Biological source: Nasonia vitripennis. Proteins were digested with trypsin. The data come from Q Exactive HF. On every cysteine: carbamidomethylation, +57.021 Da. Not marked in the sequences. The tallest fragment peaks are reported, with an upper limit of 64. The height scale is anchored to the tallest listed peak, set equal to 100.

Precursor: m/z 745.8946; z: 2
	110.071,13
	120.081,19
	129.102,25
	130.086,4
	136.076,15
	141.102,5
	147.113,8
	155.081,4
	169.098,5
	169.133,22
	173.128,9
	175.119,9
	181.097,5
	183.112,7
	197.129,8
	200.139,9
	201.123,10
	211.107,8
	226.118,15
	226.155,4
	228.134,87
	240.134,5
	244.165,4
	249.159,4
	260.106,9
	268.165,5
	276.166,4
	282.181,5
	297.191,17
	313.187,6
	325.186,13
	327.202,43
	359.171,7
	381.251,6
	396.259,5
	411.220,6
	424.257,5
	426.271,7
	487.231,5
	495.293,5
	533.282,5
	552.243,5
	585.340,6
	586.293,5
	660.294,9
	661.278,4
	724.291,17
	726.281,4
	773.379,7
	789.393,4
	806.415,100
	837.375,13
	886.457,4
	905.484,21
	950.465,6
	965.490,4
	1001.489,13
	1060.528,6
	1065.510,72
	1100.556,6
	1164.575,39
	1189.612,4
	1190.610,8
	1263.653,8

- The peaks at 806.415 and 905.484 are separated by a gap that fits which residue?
  The separation is 99.069, consistent with valine (V) at residue mass 99.068.

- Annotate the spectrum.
  175.119 y1, 806.415 y7, 905.484 y8, 1065.510 y9, 1164.575 y10, 1263.653 y11, 228.134 b2, 327.202 b3, 426.271 b4, 789.393 y7-NH3, 211.107 b2-NH3, 200.139 a2, 169.133 internal VP-CO, 197.129 internal VP, 260.106 internal VC, 313.187 internal NVV, 359.171 internal VVC, 120.081 imm. F

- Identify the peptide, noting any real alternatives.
  1. LNVVCVPTSFQAR 0.99